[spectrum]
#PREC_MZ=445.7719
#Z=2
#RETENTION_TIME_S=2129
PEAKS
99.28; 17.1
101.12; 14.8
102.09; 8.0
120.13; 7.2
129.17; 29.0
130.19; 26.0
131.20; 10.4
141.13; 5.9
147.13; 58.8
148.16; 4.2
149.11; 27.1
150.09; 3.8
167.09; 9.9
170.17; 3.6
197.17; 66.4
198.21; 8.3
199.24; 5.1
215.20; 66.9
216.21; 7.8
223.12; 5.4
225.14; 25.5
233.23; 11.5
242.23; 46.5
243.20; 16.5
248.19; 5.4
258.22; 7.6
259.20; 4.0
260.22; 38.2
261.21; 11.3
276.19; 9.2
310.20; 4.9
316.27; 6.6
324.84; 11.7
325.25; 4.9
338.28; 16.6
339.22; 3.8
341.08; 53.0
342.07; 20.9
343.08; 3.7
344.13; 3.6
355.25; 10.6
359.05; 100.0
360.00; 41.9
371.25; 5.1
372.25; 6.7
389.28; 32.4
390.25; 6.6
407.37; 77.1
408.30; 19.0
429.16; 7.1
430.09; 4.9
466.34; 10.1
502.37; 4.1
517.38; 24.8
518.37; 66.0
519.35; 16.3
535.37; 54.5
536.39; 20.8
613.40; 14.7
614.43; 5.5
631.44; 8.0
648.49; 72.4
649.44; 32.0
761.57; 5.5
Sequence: ELLQFLK
Match confidence: near certain
Mods: none
Formula: C43H71N9O11
Monoisotopic mass: 889.5273 Da
Error: +2.2 ppm
Explained intensity: 50%
Bonds covered: 6 of 6
Protein match: Metallophosphoesterase (Nmar_1212, A9A5V3)
Location: 379-385
Protein's organism: Nitrosopumilus maritimus
Observed mass: 889.529 Da
Stretches of unproven order: none
Matched peaks:
| m/z | ion |
|---|---|
| 120.13 | F immonium |
| 129.17 | y1-H2O |
| 147.13 | y1 |
| 215.20 | a2 |
| 225.14 | b2-H2O |
| 242.23 | y2-H2O |
| 260.22 | y2 |
| 324.84 | y5^2 |
| 338.28 | b3-H2O |
| 389.28 | y3-H2O |
| 407.37 | y3 |
| 408.30 | y3 iso1 |
| 466.34 | b4-H2O |
| 517.38 | y4-H2O |
| 535.37 | y4 |
| 536.39 | y4 iso1 |
| 613.40 | b5-H2O |
| 648.49 | y5 |
| 649.44 | y5 iso1 |
| 761.57 | y6 |

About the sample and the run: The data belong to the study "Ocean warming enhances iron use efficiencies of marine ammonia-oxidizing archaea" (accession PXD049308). organism=Nitrosopumilus maritimus SCM1. Sample details: strain: SCM1; material: whole cells; medium: trace metal clean medium with 1 mM ammonia. Enzyme used for proteolysis: trypsin. Source instrument: Orbitrap Fusion. Fragment m/z values are accurate only to about 0.5.